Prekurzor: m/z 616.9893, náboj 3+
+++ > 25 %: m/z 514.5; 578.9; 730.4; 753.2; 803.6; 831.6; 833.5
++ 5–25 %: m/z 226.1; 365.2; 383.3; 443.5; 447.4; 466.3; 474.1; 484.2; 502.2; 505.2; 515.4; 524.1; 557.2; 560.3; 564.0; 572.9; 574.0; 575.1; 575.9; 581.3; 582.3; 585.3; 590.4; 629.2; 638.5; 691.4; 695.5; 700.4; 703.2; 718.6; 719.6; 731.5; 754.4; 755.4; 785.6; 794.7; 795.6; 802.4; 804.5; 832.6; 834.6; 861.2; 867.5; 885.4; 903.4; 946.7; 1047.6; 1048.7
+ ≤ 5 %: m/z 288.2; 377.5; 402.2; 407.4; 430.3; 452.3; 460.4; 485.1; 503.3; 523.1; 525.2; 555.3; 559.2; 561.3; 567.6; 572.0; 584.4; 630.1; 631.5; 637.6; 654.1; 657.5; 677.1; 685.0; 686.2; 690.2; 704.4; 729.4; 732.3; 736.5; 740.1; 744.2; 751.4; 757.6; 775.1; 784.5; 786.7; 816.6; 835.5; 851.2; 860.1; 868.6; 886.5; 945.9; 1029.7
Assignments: 447.4 is y(4) | 560.3 is y(5) | 631.5 is y(6) | 718.6 is y(7) | 833.5 is y(8) | 946.7 is y(9) | 474.1 is y(9)²⁺ | 1047.6 is y(10) | 695.5 is y(13)²⁺ | 753.2 is y(14)²⁺ | 803.6 is y(15)²⁺ | 578.9 is y(16)³⁺ | 460.4 is b(4) | 703.2 is b(6) | 802.4 is b(7) | 903.4 is b(8) | 794.7 is y(15)-H2O²⁺ | 561.3 is y(5) M+1 | 704.4 is b(6) M+1 | 719.6 is y(7) M+1 | 834.6 is y(8) M+1 | 1048.7 is y(10) M+1
Best candidate: DKTDDQVTIDSALATKK - confident
Modifications: none; Monoisotopic mass: 1847.9476 Da; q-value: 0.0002; Measured neutral mass: 1847.946 Da

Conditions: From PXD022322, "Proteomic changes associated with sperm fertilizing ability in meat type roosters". Organism: Gallus gallus. Digestion: trypsin. Spectra from LTQ Orbitrap Velos. Fragment masses are of low resolution, good to about 0.5 m/z.